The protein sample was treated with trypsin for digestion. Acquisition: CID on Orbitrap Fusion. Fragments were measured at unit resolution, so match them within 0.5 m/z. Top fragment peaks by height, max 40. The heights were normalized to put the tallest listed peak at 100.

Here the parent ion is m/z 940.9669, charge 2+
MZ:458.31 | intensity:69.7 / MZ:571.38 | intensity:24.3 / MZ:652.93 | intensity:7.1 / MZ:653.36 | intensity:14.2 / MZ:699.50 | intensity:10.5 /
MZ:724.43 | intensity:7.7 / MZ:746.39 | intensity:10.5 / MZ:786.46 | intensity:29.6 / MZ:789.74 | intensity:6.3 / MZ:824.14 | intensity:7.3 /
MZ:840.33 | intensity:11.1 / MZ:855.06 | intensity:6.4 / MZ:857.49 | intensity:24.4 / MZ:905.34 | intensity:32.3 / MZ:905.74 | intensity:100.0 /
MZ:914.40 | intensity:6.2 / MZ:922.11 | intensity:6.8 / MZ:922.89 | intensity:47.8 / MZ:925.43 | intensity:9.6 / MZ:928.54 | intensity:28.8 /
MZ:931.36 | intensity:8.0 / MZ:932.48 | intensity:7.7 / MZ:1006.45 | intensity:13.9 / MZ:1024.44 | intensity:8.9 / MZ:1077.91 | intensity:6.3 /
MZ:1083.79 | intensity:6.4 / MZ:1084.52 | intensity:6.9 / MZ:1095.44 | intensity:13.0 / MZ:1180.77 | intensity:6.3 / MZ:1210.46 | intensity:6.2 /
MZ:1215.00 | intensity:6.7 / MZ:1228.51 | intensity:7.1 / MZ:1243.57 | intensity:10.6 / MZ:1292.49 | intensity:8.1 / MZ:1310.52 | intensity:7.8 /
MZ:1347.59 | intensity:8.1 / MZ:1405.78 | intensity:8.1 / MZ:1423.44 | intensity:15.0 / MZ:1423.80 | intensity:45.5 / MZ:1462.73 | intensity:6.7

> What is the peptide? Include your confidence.
- TAASSGYDSLAASQLPVSR [secure, 99%]

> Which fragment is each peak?
458.31	y4
571.38	y5
699.50	y6
786.46	y7
840.33	b9
855.06	y17(2+)
857.49	y8
925.43	a10
928.54	y9
1006.45	b11-H2O
1024.44	b11
1095.44	b12
1243.57	y12
1292.49	b14-H2O
1310.52	b14
1405.78	b15-H2O
1423.80	b15

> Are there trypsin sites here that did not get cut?
Zero missed sites.

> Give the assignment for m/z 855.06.
m/z 855.06 = y17(2+); the last 17 residues (ASSGYDSLAASQLPVSR), charge 2+.